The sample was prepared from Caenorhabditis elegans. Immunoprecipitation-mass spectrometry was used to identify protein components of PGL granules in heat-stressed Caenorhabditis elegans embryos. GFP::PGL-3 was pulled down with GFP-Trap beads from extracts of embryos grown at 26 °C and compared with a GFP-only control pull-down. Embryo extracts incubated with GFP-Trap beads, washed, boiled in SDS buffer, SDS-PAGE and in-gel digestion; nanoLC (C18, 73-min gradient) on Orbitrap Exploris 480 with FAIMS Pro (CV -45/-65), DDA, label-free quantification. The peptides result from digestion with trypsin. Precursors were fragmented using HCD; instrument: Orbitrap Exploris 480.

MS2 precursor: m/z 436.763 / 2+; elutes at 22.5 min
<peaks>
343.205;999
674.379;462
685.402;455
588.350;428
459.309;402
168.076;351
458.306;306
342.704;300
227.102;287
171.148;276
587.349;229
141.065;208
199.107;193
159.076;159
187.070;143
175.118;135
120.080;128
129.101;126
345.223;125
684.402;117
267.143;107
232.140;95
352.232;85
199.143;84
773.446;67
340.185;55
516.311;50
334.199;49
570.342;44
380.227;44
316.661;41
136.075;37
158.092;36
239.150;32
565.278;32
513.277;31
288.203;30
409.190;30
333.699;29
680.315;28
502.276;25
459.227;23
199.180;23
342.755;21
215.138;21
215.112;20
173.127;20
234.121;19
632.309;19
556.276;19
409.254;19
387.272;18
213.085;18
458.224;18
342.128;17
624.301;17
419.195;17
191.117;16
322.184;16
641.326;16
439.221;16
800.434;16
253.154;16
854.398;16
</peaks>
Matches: {"VVSAEVIR": "99%"}
Molecular formula: C38H69N11O12; Intensity explained: 19%; Residues whose order the peaks leave open: none
Interpreted peaks: 674.379 = y6 | 171.148 = a2 | 587.349 = y5 | 175.118 = y1 | 199.143 = b2 | 773.446 = y7 | 516.311 = y4 | 158.092 = y1-NH3 | 288.203 = y2 | 387.272 = y3